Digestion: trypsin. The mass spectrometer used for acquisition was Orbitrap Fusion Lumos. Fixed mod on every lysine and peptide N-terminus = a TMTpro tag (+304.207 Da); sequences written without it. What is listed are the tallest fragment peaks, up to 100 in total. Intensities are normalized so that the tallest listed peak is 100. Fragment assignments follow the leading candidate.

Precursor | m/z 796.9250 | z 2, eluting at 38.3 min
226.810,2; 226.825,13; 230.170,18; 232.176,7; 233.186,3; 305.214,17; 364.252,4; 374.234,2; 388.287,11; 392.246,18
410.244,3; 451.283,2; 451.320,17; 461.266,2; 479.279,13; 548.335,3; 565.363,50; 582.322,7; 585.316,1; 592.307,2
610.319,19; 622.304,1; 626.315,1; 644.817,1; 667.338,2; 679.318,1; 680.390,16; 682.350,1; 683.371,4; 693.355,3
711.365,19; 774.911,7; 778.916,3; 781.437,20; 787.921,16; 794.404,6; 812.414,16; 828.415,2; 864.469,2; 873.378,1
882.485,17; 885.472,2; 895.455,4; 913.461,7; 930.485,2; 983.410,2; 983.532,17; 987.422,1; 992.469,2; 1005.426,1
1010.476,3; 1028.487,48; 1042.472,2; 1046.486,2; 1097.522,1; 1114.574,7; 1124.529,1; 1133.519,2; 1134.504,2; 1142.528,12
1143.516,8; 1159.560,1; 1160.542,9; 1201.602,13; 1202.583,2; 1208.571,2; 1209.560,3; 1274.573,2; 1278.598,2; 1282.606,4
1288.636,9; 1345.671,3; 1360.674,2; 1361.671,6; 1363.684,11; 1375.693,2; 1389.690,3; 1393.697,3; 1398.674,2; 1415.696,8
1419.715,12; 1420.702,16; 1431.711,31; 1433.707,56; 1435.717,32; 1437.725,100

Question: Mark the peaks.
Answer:
451.320  y1
565.363  y2
680.390  y3
781.437  y4
882.485  y5
983.532  y6
1114.574  y7
1201.602  y8
392.246  b1
479.279  b2
610.319  b3
711.365  b4
812.414  b5
913.461  b6
1028.487  b7
1142.528  b8
548.335  y2-NH3
864.469  y5-H2O
461.266  b2-H2O
592.307  b3-H2O
693.355  b4-H2O
794.404  b5-H2O
895.455  b6-H2O
1010.476  b7-H2O
1124.529  b8-H2O
364.252  a1
451.283  a2
582.322  a3
683.371  a4
885.472  a6
787.921  precursor-H2O^2
305.214  intact tag

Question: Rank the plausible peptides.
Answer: SSMTTTDNK
ID confidence: 99%

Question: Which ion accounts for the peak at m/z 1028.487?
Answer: The signal at m/z 1028.487 corresponds to b7, namely the first 7 residues (SSMTTTD), charge 1+.

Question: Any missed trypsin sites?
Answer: None.